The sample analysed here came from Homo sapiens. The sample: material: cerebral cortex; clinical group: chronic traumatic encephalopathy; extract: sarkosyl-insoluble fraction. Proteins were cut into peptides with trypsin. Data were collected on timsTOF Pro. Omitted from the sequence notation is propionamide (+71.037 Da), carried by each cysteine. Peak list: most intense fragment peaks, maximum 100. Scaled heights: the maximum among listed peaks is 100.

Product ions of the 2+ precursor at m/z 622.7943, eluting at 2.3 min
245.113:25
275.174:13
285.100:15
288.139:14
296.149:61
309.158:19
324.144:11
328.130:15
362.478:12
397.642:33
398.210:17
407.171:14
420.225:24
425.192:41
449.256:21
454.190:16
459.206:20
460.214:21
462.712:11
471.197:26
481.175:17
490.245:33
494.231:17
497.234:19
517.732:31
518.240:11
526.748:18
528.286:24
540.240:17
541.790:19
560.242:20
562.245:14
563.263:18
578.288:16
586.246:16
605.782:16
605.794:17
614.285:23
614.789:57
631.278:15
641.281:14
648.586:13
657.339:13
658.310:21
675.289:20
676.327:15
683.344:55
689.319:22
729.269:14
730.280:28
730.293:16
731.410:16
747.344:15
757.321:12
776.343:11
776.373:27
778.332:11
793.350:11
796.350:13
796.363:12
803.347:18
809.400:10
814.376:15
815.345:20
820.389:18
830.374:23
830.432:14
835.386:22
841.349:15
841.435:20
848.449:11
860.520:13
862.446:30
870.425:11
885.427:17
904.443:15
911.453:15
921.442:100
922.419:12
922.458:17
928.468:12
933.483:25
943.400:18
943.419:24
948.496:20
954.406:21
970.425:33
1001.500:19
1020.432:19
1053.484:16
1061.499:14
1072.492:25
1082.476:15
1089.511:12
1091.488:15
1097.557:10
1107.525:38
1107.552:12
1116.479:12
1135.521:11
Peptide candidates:
  HWTHSFSSQK	0.99
Mass error: +0.5 ppm | Bonds covered: 6 of 9 | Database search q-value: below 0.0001 | Protein match: Ganglioside-induced differentiation-associated protein 1 (GDAP1, Q8TB36) | Species: Homo sapiens | Measured neutral mass: 1243.574 Da | Specificity: one end was not made by the enzyme | Residues whose order the peaks leave open: S5-F6, Q9-K10
Peak assignments:
275.174,y2
683.344,y6
820.389,y7
921.442,y8
1107.525,y9
324.144,b2
425.192,b3
562.245,b4
796.350,b6
970.425,b8
578.288,y5-H2O
1089.511,y9-H2O
631.278,b5-H2O
778.332,b6-H2O
296.149,a2
614.285,precursor-NH3²⁺